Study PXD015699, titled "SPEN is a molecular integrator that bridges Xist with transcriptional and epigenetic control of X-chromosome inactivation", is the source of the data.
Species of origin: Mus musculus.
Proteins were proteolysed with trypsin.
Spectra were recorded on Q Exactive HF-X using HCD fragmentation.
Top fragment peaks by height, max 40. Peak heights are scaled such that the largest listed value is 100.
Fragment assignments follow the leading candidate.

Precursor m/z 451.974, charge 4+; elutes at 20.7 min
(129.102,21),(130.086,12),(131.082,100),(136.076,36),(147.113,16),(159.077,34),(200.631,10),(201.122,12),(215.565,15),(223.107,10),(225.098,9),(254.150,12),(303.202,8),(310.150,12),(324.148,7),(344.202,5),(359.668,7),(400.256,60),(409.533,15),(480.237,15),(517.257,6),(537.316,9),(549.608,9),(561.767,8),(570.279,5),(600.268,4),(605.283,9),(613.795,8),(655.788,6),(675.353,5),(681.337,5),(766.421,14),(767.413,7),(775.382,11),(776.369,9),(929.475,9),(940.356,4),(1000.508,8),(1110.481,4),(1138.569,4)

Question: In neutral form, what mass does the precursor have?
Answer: Neutral mass: 1803.867 Da; formula: (m/z − 1.00728) × 4.

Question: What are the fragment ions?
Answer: y1-H2O+ at 129.102, y1-NH3+ at 130.086, a2+ at 131.082, imm(Y) at 136.076, y1+ at 147.113, b2+ at 159.077, y4++ at 200.631, internal-HS at 225.098, internal-PGV at 254.150, y3+ at 303.202, y4+ at 400.256, y14+++ at 517.257, y5+ at 537.316, y15+++ at 549.608, y12++ at 681.337, y7+ at 766.421, y14++ at 775.382, y8+ at 929.475

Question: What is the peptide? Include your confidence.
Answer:
#1 SAPSTHSHAYTQHPGVK: 0.99